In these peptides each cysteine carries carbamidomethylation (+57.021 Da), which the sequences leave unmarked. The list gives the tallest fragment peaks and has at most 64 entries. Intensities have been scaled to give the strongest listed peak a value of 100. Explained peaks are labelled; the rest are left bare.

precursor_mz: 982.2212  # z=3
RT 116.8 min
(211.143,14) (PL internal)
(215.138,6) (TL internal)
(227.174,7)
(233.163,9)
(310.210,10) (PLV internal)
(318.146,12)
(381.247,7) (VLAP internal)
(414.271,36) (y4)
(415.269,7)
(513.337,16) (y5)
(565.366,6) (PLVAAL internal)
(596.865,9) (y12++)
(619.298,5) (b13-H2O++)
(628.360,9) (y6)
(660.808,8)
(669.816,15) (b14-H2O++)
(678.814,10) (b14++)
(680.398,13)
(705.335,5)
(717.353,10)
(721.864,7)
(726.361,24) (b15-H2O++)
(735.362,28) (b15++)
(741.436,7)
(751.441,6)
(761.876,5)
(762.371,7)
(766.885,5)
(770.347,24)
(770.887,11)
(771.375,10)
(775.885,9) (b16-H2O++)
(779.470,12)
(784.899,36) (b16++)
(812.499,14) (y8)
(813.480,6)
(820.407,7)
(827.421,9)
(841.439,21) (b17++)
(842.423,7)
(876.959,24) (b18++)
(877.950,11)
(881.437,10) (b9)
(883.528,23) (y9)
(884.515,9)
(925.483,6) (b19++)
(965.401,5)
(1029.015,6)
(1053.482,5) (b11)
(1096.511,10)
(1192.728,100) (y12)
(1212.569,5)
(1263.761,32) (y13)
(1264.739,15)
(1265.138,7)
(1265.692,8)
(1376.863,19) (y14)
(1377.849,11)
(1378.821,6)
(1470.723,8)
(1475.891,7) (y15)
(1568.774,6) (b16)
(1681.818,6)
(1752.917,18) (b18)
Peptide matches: {"VDKHSTGGVGDTTTLVLAPLVAALDVPVAK": "90%"}
Mods: none | Elemental formula: C131H222N34O42 | Monoisotopic mass: 2943.6281 Da | Precursor error: +4.6 ppm | Share of listed intensity explained: 63% | Bond coverage: 13 of 29 | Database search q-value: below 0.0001 | Protein: Pyrimidine-nucleoside phosphorylase (BATR1942_17740, A0ABM5M2R0) | Taxon: Bacillus atrophaeus | Neutral mass: 2943.642 Da | Order not fixed by the main ion series: V1-V9, G10-D11, L20-V21, A23-L24, P27-K30

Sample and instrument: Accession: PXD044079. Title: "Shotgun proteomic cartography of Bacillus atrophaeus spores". The material is from Bacillus atrophaeus ATCC 9372. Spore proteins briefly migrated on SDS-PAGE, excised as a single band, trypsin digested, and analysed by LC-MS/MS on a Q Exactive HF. Enzymatic digestion was performed using trypsin. The data come from Q Exactive HF.